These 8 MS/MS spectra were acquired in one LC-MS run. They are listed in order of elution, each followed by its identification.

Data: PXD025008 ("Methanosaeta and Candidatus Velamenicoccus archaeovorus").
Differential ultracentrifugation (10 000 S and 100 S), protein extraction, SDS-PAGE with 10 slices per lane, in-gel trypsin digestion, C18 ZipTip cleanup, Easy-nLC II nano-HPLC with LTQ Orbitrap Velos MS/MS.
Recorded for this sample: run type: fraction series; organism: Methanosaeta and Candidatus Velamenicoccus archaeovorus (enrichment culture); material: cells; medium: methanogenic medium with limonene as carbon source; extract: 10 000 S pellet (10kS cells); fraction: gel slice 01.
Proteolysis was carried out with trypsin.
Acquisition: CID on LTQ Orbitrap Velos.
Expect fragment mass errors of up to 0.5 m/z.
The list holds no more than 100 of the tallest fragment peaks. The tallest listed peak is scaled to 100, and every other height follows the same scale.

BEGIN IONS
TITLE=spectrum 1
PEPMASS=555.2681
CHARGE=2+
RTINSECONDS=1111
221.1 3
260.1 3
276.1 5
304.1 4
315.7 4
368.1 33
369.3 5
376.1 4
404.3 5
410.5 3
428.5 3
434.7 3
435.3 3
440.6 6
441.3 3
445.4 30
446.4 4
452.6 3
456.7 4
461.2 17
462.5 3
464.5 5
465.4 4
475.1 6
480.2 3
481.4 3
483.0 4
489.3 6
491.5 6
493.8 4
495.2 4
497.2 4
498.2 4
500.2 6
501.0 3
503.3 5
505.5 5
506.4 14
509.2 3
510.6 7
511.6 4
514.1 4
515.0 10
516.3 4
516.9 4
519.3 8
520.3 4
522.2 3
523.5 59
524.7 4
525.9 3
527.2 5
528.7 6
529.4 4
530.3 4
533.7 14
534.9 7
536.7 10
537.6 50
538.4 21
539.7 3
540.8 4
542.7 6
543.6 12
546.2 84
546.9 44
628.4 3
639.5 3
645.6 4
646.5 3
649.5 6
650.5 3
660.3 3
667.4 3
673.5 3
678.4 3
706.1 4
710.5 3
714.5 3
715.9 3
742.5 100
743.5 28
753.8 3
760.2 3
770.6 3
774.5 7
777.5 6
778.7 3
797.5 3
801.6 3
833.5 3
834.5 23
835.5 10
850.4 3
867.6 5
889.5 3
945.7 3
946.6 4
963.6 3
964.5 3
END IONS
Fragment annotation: 404.3 = y4 | 742.5 = y8 | 445.4 = y9 2+ | 221.1 = b2 | 368.1 = b3 | 369.3 = b3 iso1 | 743.5 = y8 iso1
Hits: {"YGM[Oxidation]PVAAAEGK": "98%"}
Modifications: oxidation on M3; Elemental formula: C48H76N12O16S; Share of listed intensity explained: 23%; Order taken from the database: Y1-G2, P4-A7, A8-K11

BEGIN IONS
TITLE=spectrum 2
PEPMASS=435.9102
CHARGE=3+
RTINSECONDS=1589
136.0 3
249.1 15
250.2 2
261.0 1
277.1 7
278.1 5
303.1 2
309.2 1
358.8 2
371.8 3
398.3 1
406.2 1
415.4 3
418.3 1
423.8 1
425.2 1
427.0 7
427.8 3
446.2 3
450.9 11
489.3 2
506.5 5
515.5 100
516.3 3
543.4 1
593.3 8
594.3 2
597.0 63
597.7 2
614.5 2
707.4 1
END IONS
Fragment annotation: 303.1 = y2 | 489.3 = y4 | 415.4 = y7 2+ | 450.9 = y8 2+ | 515.5 = y9 2+ | 597.0 = y10 2+ | 277.1 = b2 | 506.5 = y9-H2O 2+ | 249.1 = a2 | 136.0 = Imm-Y
Hits: {"IYEAIVKGEQR": "99%"}
Modifications: none; Elemental formula: C58H96N16O18; Share of listed intensity explained: 81%; Order taken from the database: I5-K7, G8-E9, Q10-R11

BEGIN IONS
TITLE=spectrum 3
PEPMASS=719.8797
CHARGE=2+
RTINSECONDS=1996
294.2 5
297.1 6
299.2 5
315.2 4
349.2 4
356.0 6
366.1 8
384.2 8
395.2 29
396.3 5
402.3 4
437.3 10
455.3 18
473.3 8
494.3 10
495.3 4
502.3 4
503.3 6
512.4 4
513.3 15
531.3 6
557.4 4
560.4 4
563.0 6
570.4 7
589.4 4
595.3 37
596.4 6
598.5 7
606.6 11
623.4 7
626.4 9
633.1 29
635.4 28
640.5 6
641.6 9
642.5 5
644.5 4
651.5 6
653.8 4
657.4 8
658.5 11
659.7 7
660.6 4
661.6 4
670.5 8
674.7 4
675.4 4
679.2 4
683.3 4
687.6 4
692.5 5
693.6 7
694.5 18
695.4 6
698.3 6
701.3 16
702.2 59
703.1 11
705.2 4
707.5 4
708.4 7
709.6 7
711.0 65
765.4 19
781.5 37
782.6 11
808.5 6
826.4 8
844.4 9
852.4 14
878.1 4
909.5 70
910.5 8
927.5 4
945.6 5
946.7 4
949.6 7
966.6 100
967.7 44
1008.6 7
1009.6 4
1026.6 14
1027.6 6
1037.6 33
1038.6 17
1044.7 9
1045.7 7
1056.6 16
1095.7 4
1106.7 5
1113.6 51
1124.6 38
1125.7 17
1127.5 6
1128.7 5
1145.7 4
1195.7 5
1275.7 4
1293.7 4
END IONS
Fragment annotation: 294.2 = y2 | 395.2 = y3 | 494.3 = y4 | 595.3 = y5 | 694.5 = y6 | 781.5 = y7 | 909.5 = y8 | 966.6 = y9 | 1037.6 = y10 | 1124.6 = y11 | 1195.7 = y12 | 670.5 = y14 2+ | 315.2 = b4 | 402.3 = b5 | 473.3 = b6 | 658.5 = b8 | 844.4 = b10 | 945.6 = b11 | 1044.7 = b12 | 1145.7 = b13 | 949.6 = y9-NH3 | 1106.7 = y11-H2O | 633.1 = y13-H2O 2+ | 384.2 = b5-H2O | 455.3 = b6-H2O | 512.4 = b7-H2O | 826.4 = b10-H2O | 927.5 = b11-H2O | 1026.6 = b12-H2O | 1127.5 = b13-H2O | 1275.7 = b14-NH3 | 502.3 = a7 | 711.0 = p-H2O 2+ | 396.3 = y3 iso1 | 495.3 = y4 iso1 | 596.4 = y5 iso1 | 695.4 = y6 iso1 | 782.6 = y7 iso1 | 910.5 = y8 iso1 | 967.7 = y9 iso1 | 1038.6 = y10 iso1 | 1045.7 = b12 iso1 | 1125.7 = y11 iso1
Hits: {"VGSASAGQSVTVTFK": "99%"}
Modifications: none; Elemental formula: C62H103N17O22; Share of listed intensity explained: 60%; Order taken from the database: G2-S3, F14-K15

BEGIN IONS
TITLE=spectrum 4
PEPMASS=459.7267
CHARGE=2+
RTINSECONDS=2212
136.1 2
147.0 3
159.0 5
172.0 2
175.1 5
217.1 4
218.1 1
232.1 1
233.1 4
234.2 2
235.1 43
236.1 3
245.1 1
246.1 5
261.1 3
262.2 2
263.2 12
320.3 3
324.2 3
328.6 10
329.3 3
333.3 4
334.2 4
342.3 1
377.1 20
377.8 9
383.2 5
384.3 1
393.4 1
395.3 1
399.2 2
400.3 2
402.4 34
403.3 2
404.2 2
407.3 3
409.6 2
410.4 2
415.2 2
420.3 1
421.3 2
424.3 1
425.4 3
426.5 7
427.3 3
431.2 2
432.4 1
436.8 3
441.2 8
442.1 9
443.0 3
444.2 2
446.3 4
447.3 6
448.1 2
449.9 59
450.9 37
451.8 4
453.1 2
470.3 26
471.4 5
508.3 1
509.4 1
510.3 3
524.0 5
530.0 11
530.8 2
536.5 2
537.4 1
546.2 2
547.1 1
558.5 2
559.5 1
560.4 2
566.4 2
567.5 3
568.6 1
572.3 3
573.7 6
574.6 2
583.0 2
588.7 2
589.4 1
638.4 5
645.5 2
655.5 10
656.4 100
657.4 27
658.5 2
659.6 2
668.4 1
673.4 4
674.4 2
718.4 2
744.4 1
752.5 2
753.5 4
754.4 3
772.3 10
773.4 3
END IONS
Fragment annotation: 383.2 = y3 | 470.3 = y4 | 656.4 = y5 | 328.6 = y5 2+ | 402.4 = y6 2+ | 263.2 = b2 | 673.4 = b5 | 772.3 = b6 | 638.4 = y5-H2O | 235.1 = a2 | 159.0 = Imm-W | 384.3 = y3 iso1 | 471.4 = y4 iso1 | 657.4 = y5 iso1 | 674.4 = b5 iso1 | 773.4 = b6 iso1
Hits: {"DFWSHVK": "99%"}
Modifications: none; Elemental formula: C44H59N11O11; Share of listed intensity explained: 45%; Order taken from the database: none

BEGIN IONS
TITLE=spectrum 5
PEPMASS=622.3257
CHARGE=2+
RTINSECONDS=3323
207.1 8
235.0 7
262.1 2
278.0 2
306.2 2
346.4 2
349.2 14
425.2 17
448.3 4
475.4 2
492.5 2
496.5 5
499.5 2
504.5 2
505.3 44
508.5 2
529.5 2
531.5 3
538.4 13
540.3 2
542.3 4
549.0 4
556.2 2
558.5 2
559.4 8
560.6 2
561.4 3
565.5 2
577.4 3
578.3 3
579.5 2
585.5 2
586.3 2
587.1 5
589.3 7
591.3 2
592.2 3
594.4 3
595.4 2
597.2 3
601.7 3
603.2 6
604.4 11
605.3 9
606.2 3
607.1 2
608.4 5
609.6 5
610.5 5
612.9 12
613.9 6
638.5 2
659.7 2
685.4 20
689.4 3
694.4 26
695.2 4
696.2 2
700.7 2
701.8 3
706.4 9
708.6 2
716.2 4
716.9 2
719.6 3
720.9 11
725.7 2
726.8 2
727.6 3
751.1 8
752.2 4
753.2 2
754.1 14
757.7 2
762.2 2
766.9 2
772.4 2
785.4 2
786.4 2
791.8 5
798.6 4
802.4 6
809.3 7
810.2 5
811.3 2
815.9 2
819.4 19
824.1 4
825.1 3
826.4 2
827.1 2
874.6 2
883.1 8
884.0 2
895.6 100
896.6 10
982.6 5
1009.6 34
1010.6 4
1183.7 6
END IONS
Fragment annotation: 262.1 = y2 | 425.2 = y3 | 538.4 = y4 | 685.4 = y5 | 798.6 = y6 | 895.6 = y7 | 448.3 = y7 2+ | 1009.6 = y8 | 505.3 = y8 2+ | 349.2 = b3 | 559.4 = b5 | 706.4 = b6 | 819.4 = b7 | 982.6 = b8 | 542.3 = b5-NH3 | 689.4 = b6-NH3 | 802.4 = b7-NH3 | 207.1 = a2 | 896.6 = y7 iso1 | 1010.6 = y8 iso1
Hits: {"AYNPLFIYSR": "99%"}
Modifications: none; Elemental formula: C60H86N14O15; Share of listed intensity explained: 52%; Order taken from the database: A1-Y2, S9-R10

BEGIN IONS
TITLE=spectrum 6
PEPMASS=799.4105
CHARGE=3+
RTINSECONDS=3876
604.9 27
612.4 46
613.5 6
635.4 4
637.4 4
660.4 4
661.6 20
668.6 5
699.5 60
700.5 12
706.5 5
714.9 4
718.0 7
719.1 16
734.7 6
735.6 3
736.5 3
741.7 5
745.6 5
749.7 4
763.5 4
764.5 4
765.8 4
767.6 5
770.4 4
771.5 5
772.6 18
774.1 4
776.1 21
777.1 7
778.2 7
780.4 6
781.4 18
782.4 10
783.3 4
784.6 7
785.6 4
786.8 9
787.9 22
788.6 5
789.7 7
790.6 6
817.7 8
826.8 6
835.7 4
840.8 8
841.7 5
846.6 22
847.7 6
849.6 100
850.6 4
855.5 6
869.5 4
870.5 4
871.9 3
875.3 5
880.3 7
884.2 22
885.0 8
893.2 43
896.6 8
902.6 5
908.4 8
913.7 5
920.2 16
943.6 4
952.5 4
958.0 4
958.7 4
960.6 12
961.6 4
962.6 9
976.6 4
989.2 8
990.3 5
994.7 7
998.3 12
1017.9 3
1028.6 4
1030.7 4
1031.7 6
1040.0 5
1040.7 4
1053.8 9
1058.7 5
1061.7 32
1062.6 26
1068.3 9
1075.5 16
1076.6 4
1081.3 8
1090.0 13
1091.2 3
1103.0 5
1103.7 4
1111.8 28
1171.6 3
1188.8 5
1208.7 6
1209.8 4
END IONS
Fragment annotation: 612.4 = y5 | 699.5 = y6 | 846.6 = y7 | 960.6 = y8 | 1075.5 = y9 | 1188.8 = y10 | 1090.0 = y18 2+ | 637.4 = b5 | 962.6 = b8 | 1061.7 = b9 | 1208.7 = b10 | 604.9 = b10 2+ | 661.6 = b11 2+ | 719.1 = b12 2+ | 893.2 = b15 2+ | 998.3 = b17 2+ | 1111.8 = b19 2+ | 884.2 = b15-H2O 2+ | 776.1 = b13 2+ or y19 3+ | 849.6 = b14 2+ or b7 | 613.5 = y5 iso1 | 700.5 = y6 iso1 | 847.7 = y7 iso1 | 961.6 = y8 iso1 | 1062.6 = b9 iso1 | 1076.6 = y9 iso1 | 1209.8 = b10 iso1
Hits: {"AM[Oxidation]VYRPDIVM[Oxidation]LDNFSPLQVR": "99%"}
Modifications: oxidation on M2 and oxidation on M10; Elemental formula: C106H170N28O31S2; Share of listed intensity explained: 57%; Order taken from the database: A1-M2, V3-R5, P6-I8, P16-L17, Q18-V19

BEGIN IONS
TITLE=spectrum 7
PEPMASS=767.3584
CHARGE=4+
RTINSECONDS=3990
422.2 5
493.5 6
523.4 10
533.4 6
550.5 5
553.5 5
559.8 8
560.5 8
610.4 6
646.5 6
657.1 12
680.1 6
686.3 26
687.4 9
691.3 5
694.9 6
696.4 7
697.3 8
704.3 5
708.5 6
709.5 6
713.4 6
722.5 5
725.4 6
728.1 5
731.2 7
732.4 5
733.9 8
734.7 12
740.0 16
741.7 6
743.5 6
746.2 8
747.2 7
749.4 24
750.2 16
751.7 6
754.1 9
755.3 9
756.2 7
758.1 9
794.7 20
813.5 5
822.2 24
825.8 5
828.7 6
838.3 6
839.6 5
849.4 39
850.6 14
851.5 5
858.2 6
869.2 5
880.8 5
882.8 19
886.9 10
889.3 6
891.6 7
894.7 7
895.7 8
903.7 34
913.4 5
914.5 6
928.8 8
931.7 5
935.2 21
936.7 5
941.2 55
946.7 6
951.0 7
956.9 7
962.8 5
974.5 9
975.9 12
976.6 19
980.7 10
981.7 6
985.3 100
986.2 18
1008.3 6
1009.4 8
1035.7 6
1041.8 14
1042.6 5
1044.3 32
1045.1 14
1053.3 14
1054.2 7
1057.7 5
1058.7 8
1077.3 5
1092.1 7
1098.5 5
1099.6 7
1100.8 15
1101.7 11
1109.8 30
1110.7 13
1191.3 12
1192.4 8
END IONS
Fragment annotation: 422.2 = y4 | 523.4 = y5 | 686.3 = y6 | 849.4 = y7 | 822.2 = y15 2+ | 903.7 = y16 2+ | 657.1 = y17 3+ | 1041.8 = y18 2+ | 941.2 = y25 3+ | 1098.5 = b10 | 1053.3 = b19 2+ | 1109.8 = b20 2+ | 1191.3 = b21 2+ | 985.3 = y17 2+ or b9 | 1044.3 = b19-H2O 2+ or b19-NH3 2+ | 687.4 = y6 iso1
Hits: {"FVYSSSENAIYYLNGHDGSLYYTGFAK": "99%"}
Modifications: none; Elemental formula: C143H196N32O44; Share of listed intensity explained: 38%; Order taken from the database: F1-V2, Y3-A9, L13-S19, G24-K27

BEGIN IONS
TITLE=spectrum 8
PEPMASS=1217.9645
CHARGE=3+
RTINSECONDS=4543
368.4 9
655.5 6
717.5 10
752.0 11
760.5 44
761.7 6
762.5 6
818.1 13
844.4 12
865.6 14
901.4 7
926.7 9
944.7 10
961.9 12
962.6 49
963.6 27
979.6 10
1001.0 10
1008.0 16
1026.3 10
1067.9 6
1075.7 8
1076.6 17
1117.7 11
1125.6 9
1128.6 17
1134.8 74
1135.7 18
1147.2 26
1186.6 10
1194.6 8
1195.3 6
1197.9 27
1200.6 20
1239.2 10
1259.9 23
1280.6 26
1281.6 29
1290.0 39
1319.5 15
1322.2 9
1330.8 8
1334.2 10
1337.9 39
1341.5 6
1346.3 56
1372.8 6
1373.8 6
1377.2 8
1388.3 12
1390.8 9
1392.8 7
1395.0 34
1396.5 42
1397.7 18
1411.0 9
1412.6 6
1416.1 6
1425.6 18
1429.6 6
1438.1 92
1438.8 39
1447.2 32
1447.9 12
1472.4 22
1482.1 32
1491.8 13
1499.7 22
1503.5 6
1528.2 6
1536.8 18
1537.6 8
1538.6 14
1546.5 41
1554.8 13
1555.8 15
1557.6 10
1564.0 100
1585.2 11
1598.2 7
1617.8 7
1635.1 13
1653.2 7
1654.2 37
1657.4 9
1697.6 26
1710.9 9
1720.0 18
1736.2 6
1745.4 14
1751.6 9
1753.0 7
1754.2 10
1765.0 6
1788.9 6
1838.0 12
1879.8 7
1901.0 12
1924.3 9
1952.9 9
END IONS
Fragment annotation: 760.5 = y7 | 962.6 = y9 | 1075.7 = y10 | 1290.0 = y12 | 1390.8 = y13 | 1259.9 = y22 2+ | 1337.9 = y24 2+ | 1499.7 = y27 2+ | 655.5 = b6 | 865.6 = b8 | 1134.8 = b11 | 1281.6 = b12 | 1901.0 = b17 | 1396.5 = b25 2+ | 944.7 = y9-H2O | 1372.8 = y13-H2O | 1373.8 = y13-NH3 | 1117.7 = b11-NH3 | 1438.1 = b26-H2O 2+ | 761.7 = y7 iso1 | 963.6 = y9 iso1 | 1135.7 = b11 iso1
Hits: {"TNPTIQPILGVFYDNNLVDFTDVITTPTNTSIK": "90%"}
Modifications: none; Elemental formula: C165H259N39O54; Share of listed intensity explained: 33%; Order taken from the database: T1-Q6, P7-I8, G10-V11, Y13-L17, V18-F20, D22-V23, P27-K33